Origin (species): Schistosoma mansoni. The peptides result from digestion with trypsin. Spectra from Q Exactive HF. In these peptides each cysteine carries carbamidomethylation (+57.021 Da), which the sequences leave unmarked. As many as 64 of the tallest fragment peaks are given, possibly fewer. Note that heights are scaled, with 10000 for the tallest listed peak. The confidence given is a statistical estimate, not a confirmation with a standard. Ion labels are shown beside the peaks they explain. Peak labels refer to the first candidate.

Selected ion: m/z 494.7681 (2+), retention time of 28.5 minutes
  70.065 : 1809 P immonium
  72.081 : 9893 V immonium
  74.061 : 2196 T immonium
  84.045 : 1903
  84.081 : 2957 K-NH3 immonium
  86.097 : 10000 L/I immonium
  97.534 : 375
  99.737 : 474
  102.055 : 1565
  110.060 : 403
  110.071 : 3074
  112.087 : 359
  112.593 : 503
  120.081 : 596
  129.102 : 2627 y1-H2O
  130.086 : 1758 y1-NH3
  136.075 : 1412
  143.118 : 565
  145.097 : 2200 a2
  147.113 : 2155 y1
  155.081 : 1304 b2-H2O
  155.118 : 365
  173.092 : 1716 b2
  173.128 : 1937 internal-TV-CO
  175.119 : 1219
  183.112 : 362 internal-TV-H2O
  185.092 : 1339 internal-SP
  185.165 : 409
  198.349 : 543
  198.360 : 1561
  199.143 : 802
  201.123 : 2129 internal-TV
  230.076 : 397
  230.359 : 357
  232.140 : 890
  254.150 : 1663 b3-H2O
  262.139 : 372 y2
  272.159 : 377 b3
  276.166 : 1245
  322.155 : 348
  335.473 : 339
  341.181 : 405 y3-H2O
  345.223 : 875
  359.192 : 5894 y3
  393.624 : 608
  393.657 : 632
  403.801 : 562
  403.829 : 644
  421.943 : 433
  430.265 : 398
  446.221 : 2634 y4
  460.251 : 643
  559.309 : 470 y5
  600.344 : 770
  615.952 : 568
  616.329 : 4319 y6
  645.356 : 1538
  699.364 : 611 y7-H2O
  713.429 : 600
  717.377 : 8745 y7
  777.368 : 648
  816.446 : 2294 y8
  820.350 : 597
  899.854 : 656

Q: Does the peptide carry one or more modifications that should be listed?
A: None.

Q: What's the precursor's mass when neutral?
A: The expression (m/z − 1.00728) × 2 evaluates to 987.522 Da.

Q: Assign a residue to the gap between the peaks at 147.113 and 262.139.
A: The step is 115.026; aspartate (D) has residue mass 115.027 and matches it.

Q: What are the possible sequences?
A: ATVTGLSPDK
Confidence: 0.99

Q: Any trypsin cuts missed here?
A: Missed cleavages: none.

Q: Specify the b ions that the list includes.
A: b2 and b3.

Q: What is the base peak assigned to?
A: m/z 86.097 represents L/I immonium, namely the immonium ion of leucine or isoleucine.